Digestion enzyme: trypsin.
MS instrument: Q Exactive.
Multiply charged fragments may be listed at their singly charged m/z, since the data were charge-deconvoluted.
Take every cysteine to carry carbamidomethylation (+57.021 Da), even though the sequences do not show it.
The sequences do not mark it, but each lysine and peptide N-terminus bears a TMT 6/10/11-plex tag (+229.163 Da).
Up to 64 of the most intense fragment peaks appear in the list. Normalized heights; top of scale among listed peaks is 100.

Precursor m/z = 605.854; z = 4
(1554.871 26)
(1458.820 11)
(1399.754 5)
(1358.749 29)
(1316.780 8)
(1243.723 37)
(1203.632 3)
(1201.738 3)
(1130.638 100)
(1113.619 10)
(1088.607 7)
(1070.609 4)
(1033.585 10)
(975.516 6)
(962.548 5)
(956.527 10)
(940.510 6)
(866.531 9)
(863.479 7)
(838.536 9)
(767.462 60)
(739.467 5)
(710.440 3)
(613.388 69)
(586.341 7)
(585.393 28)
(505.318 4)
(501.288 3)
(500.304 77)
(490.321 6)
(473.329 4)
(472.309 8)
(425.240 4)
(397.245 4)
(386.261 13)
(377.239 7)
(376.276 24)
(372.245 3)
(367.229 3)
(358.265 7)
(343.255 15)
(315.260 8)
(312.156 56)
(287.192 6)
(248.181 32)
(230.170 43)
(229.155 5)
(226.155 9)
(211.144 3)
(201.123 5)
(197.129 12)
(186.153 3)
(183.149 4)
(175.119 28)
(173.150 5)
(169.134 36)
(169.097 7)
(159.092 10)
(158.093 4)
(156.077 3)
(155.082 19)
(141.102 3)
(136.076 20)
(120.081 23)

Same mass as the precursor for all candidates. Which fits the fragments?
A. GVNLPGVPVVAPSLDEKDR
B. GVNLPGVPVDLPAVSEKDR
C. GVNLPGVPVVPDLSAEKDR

B. Matched b and y ions: 10 for A, 15 for B and 10 for C.

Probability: 0.99
Peaks accounted for: 141.102 (int PA-CO), 155.082 (int PG), 158.093 (y1-NH3), 169.097 (int PA), 169.134 (int VP-CO), 175.119 (y1), 183.149 (int LP-CO), 197.129 (int VP), 211.144 (int LP), 230.170 (tag ion), 287.192 (b1), 312.156 (int PVD), 358.265 (a2), 386.261 (b2), 425.240 (int PVDL), 472.309 (a3), 500.304 (b3), 585.393 (a4), 613.388 (b4), 710.440 (b5), 739.467 (a6), 767.462 (b6), 838.536 (a7), 863.479 (y5), 866.531 (b7), 962.548 (y6), 1033.585 (y7), 1113.619 (y8-NH3), 1130.638 (y8), 1243.723 (y9), 1358.749 (y10), 1554.871 (y12)